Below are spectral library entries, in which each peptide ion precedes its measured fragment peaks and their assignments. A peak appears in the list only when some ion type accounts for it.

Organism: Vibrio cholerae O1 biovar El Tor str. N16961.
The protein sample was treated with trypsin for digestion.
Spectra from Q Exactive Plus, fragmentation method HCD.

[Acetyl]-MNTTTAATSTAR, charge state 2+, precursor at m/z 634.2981
<pre>
> pico 146.063 intens. 33 a(1)
> pico 175.119 intens. 77 y(1)
> pico 216.097 intens. 11 int(NT)
> pico 270.091 intens. 30 b(2)-H2O
> pico 288.101 intens. 13 b(2)
> pico 535.281 intens. 34 y(5)
> pico 606.320 intens. 50 y(6)
> pico 677.357 intens. 77 y(7)
> pico 778.402 intens. 100 y(8)
> pico 861.445 intens. 10 y(9)-H2O
> pico 879.449 intens. 68 y(9)
> pico 980.495 intens. 64 y(10)
</pre>
Confidence: 0.99

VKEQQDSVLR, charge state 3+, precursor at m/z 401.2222
<pre>
> pico 101.071 intens. 19 Imm-Q
> pico 102.054 intens. 12 Imm-E
> pico 175.118 intens. 66 y(1)
> pico 228.169 intens. 14 b(2)
> pico 240.096 intens. 19 int(EQ-H2O)
> pico 244.092 intens. 9 int(QD)
> pico 258.108 intens. 9 int(EQ)
> pico 271.176 intens. 20 y(2)-NH3
> pico 288.201 intens. 90 y(2)
> pico 387.269 intens. 58 y(3)
> pico 468.244 intens. 10 b(4)-NH3
> pico 474.302 intens. 100 y(4)
> pico 485.271 intens. 10 b(4)
> pico 543.281 intens. 18 y(9)-NH3 2+
> pico 551.793 intens. 23 y(9) 2+
> pico 571.316 intens. 15 y(5)-H2O
> pico 589.327 intens. 78 y(5)
> pico 700.358 intens. 18 y(6)-NH3
> pico 717.383 intens. 13 y(6)
> pico 828.414 intens. 19 y(7)-NH3
> pico 845.451 intens. 17 y(7)
> pico 957.456 intens. 11 y(8)-NH3
> pico 974.477 intens. 13 y(8)
</pre>
Confidence: 0.99

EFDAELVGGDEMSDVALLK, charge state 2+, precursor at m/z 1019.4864
<pre>
> pico 147.112 intens. 6 y(1)
> pico 185.127 intens. 7 int(AL)
> pico 187.070 intens. 7 int(DA)
> pico 201.086 intens. 11 int(AE)
> pico 243.133 intens. 8 int(EL)
> pico 249.121 intens. 6 a(2)
> pico 259.108 intens. 9 b(2)-H2O
> pico 260.195 intens. 7 y(2)
> pico 298.210 intens. 7 int(ALL)
> pico 314.169 intens. 12 int(AEL)
> pico 316.112 intens. 18 int(DAE)
> pico 373.278 intens. 8 y(3)
> pico 374.132 intens. 21 b(3)-H2O
> pico 392.142 intens. 12 b(3)
> pico 429.195 intens. 12 int(DAEL)
> pico 444.315 intens. 21 y(4)
> pico 445.168 intens. 24 b(4)-H2O
> pico 463.180 intens. 12 b(4)
> pico 543.382 intens. 13 y(5)
> pico 574.210 intens. 18 b(5)-H2O
> pico 592.220 intens. 22 b(5)
> pico 687.297 intens. 7 b(6)-H2O
> pico 705.305 intens. 22 b(6)
> pico 745.443 intens. 8 y(7)
> pico 804.372 intens. 6 b(7)
> pico 876.481 intens. 7 y(8)
> pico 1005.524 intens. 7 y(9)
> pico 1177.571 intens. 21 y(11)
> pico 1234.591 intens. 100 y(12)
> pico 1333.660 intens. 39 y(13)
> pico 1446.738 intens. 16 y(14)
</pre>
Confidence: 0.99